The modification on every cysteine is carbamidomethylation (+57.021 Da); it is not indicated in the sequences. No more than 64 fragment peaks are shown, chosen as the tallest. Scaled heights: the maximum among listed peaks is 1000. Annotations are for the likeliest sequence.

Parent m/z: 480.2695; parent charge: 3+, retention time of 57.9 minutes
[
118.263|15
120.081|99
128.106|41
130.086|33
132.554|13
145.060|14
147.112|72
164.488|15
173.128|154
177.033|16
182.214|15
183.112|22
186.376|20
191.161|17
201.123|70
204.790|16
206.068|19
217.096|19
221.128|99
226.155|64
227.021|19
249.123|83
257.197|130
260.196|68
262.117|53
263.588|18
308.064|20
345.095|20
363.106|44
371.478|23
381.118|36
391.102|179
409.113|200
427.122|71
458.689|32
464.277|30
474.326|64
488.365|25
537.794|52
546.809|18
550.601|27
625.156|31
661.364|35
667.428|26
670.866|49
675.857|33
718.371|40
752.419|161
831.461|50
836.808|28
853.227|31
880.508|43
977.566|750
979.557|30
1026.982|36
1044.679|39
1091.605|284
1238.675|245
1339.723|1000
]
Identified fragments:
mz,ion
147.112,y1 +K
260.196,y2 +L
474.326,y4 +TL
752.419,y6 +YD
880.508,y7 +K
977.566,y8 +P
1091.605,y9 +N
1238.675,y10 +F
1339.723,y11 +T
201.123,b2 +VT
130.086,y1-NH3
537.794,y9-NH3^2+
661.364,y11-H2O^2+
183.112,b2-H2O
173.128,a2
221.128,internal TF-CO
226.155,internal PK
249.123,internal TF
262.117,internal FN
718.371,internal PKYDTL
120.081,immonium F
Suggested sequence: VTFNPKYDTLLK
Conf.: 99%
Next best: -
Mods: none; Molecular formula: C68H107N15O19; Calculated mass: 1437.7868 Da; Precursor error: -0.1 ppm; From protein: Methionine aminopeptidase 2 (METAP2, P50579); Location: 267-278; Organism: Homo sapiens; Neutral mass: 1437.787 Da; Order not shown by the fragments: Y7-D8, T9-L10

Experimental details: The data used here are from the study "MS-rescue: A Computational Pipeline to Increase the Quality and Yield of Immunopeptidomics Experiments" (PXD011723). The origin of the sample is Homo sapiens. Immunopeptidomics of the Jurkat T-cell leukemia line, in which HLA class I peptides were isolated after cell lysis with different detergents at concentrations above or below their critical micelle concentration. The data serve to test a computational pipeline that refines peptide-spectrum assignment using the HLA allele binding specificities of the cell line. Experimental condition: strain: Jurkat; material: cells; health: T-cell acute lymphoblastic leukemia; treatment: lysis with Triton X-100; dose: 0.113% (w/v); detergent concentration: high relative to critical micelle concentration; extract: HLA class I immunoprecipitation (W6/32); fraction: pooled odd fractions. Keep in mind that nobody digested this sample with a protease before measuring it. Spectra from Orbitrap Fusion Lumos.